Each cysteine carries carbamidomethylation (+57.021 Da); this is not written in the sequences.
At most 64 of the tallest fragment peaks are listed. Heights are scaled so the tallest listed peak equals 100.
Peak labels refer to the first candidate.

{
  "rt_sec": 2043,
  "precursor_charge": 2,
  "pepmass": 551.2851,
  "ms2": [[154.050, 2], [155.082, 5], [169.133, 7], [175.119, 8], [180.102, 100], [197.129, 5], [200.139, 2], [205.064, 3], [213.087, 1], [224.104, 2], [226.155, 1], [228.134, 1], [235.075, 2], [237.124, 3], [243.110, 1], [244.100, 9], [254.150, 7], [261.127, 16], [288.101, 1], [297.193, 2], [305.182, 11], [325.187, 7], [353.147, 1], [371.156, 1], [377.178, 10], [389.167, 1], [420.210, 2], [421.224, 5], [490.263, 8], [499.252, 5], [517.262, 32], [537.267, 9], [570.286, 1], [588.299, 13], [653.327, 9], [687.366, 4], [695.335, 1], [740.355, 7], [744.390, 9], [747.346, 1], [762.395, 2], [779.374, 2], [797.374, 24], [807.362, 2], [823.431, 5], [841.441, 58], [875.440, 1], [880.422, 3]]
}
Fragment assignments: 155.082 int. PG | 197.129 b2-64 | 213.087 int. PD | 228.134 int. GVA | 254.150 int. PGV | 261.127 b2 | 305.182 y3 | 325.187 int. PGVA | 371.156 int. PDGT | 420.210 y4 | 421.224 y9(2+) | 499.252 y5-18 | 517.262 y5 | 537.267 int. PGVAPD | 570.286 y6-18 | 588.299 y6 | 687.366 y7 | 744.390 y8 | 779.374 b8-18 | 823.431 y9-18 | 841.441 y9
Plausible peptides:
1. LM[+15.9949]PGVAPDGTK [near certain]
Mods: oxidation on M2; Calculated monoisotopic mass: 1100.5536 Da; Error: +1.9 ppm; Backbone bonds with an ion: 7 of 10; Observed mass: 1100.556 Da; Peptide ends: one end was not made by the enzyme; Residues the ladder does not order: L1-M2, G9-K11

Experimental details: For digestion, trypsin was used. Instrument used: Q Exactive.